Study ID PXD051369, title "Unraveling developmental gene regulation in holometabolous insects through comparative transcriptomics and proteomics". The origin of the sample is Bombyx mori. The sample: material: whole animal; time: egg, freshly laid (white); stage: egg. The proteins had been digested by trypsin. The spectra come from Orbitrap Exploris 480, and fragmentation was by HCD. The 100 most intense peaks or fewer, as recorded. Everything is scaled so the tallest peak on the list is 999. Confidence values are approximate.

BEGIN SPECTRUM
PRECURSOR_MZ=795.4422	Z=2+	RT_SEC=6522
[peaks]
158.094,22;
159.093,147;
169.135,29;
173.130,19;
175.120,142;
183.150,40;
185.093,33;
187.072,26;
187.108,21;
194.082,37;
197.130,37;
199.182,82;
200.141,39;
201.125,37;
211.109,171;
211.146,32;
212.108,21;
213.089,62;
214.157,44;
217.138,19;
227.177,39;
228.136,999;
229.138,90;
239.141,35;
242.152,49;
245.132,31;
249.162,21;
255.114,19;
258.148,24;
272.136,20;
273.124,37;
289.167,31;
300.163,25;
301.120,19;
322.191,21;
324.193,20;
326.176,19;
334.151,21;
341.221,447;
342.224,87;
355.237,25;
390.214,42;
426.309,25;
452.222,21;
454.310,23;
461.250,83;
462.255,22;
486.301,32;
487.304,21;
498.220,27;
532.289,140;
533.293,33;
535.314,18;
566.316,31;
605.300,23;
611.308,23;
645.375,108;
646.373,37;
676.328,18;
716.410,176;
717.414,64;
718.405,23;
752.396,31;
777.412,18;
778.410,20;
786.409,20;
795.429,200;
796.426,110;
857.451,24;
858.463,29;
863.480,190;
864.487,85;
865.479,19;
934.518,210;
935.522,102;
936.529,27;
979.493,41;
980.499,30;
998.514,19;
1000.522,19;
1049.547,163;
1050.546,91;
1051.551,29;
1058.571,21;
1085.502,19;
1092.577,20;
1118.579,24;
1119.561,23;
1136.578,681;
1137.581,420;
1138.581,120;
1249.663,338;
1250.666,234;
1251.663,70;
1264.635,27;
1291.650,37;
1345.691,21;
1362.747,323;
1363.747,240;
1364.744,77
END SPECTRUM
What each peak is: 175.120 (y1 +R); 289.167 (y2 +N); 390.214 (y3 +T); 461.250 (y4 +A); 532.289 (y5 +A); 645.375 (y6 +L); 716.410 (y7 +A); 863.480 (y8 +F); 934.518 (y9 +A); 1049.547 (y10 +D); 1136.578 (y11 +S); 1249.663 (y12 +I); 1362.747 (y13 +L); 228.136 (b2 +VQ); 341.221 (b3 +L); 454.310 (b4 +I); 158.094 (y1-NH3); 272.136 (y2-NH3); 1119.561 (y11-NH3); 211.109 (b2-NH3); 324.193 (b3-NH3); 857.451 (b8-NH3); 200.141 (a2); 426.309 (a4); 173.130 (int IS-CO); 187.072 (int DA); 199.182 (int LI-CO); 201.125 (int IS); 214.157 (int QL-CO); 227.177 (int LI); 242.152 (int QL); 355.237 (int QLI); 229.138 (b2+i); 342.224 (b3+i); 462.255 (y4+i); 533.293 (y5+i); 646.373 (y6+i); 717.414 (y7+i); 864.487 (y8+i); 935.522 (y9+i); 936.529 (y9+2i); 1050.546 (y10+i); 1051.551 (y10+2i); 1137.581 (y11+i); 1138.581 (y11+2i); 1250.666 (y12+i); 1251.663 (y12+2i); 1363.747 (y13+i); 1364.744 (y13+2i)
First choice: VQLISDAFALAATNR
Match probability: 0.99
Modifications: none; Elemental formula: C70H116N20O22; Mass error: +7.9 ppm; Matched intensity: 79%; Protein match: Aminopeptidase (101745887, I3VR83); Residues: 618-632; Taxon: Bombyx mori; Precursor neutral mass: 1588.870 Da; Order not fixed by the main ion series: V1-Q2